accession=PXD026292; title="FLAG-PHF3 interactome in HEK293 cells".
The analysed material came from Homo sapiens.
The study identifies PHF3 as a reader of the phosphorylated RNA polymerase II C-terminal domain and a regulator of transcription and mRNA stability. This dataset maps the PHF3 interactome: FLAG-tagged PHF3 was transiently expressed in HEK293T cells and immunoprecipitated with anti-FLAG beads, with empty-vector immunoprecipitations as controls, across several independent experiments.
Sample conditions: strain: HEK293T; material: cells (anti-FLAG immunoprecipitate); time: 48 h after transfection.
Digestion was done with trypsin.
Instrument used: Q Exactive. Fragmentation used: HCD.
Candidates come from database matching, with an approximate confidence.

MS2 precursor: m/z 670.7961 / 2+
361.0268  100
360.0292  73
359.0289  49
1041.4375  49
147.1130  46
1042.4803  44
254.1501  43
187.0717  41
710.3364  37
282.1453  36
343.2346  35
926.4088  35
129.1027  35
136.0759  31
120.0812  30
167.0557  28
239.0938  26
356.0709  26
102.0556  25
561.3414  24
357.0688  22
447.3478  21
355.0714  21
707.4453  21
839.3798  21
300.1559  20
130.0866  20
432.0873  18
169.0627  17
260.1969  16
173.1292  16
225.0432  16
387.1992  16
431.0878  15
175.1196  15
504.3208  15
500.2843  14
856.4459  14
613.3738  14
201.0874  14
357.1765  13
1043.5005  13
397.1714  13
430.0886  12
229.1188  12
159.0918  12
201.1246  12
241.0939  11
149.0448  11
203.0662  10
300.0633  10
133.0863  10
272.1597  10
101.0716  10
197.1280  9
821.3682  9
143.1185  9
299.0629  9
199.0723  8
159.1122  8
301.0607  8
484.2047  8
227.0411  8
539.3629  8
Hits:
* EGIDSEC[+45.9877]GPFIK (99%)
Modifications: methylthio (MMTS) blocking on C7
Theoretical neutral mass: 1339.5788 Da
Error: -0.9 ppm
Cleavages seen: 9 of 11
Protein: Tyrosine-protein kinase JAK1 (JAK1, P23458)
Protein positions: 725-736
Measured neutral mass: 1339.578 Da
Residues the ladder does not order: E1-G2, P9-F10
Labelled peaks: {"147.1130": "y1", "260.1969": "y2", "504.3208": "y4", "561.3414": "y5", "710.3364": "y6", "839.3798": "y7", "926.4088": "y8", "1041.4375": "y9", "187.0717": "b2", "300.1559": "b3", "129.1027": "y1-H2O", "130.0866": "y1-NH3", "821.3682": "y7-H2O", "169.0627": "b2-H2O", "282.1453": "b3-H2O", "397.1714": "b4-H2O", "484.2047": "b5-H2O", "102.0556": "a1", "272.1597": "a3", "120.0812": "immonium F"}